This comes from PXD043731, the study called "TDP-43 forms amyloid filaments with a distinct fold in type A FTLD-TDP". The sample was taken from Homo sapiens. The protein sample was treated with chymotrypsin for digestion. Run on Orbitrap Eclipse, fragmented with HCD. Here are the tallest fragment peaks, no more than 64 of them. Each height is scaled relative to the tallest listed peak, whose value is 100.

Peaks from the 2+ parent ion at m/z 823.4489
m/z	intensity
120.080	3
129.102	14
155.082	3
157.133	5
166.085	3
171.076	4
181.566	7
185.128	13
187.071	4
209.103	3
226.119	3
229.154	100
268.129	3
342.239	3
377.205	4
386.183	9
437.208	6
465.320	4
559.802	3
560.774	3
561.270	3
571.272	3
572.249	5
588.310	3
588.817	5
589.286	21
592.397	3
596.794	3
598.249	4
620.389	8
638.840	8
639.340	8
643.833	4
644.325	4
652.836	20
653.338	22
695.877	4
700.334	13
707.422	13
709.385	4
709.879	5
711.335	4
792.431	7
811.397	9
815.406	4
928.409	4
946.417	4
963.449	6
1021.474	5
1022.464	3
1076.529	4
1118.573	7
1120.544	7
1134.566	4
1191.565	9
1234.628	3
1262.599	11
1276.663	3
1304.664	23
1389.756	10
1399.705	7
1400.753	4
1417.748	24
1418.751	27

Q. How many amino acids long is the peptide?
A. A total of 16 residues.

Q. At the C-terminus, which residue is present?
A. Leucine or isoleucine (L/I).

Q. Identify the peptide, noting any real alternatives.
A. IAVKAHSPQGEGEIPL
Chance of being right: 0.99
Alternative assignments: none

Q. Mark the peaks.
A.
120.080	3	none
129.102	14	none
155.082	3	none
157.133	5	a2
166.085	3	none
171.076	4	none
181.566	7	none
185.128	13	b2
187.071	4	internal-GE
209.103	3	internal-AH
226.119	3	internal-PQ
229.154	100	y2
268.129	3	none
342.239	3	y3
377.205	4	none
386.183	9	none
437.208	6	none
465.320	4	b5-18
559.802	3	b11^2
560.774	3	none
561.270	3	none
571.272	3	none
572.249	5	none
588.310	3	b12^2
588.817	5	none
589.286	21	none
592.397	3	a6
596.794	3	none
598.249	4	internal-PQGEGE
620.389	8	b6
638.840	8	none
639.340	8	y6-18
643.833	4	b13-18^2
644.325	4	b13-17^2
652.836	20	b13^2
653.338	22	b13^2 M+1
695.877	4	none
700.334	13	none
707.422	13	b7
709.385	4	b14^2
709.879	5	none
711.335	4	none
792.431	7	none
811.397	9	none
815.406	4	none
928.409	4	none
946.417	4	none
963.449	6	none
1021.474	5	none
1022.464	3	none
1076.529	4	none
1118.573	7	none
1120.544	7	none
1134.566	4	none
1191.565	9	none
1234.628	3	none
1262.599	11	none
1276.663	3	a13
1304.664	23	b13
1389.756	10	a14
1399.705	7	none
1400.753	4	none
1417.748	24	b14
1418.751	27	b14 M+1

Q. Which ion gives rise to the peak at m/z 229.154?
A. The peak at m/z 229.154 comes from y2, that is, the last 2 residues (PL), charge 1+.

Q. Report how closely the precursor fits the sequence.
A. Compared with the calculated m/z (823.4490), the error amounts to -0.2 ppm.

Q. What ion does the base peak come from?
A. For m/z 229.154, the assignment is y2: the last 2 residues (PL), charge 1+.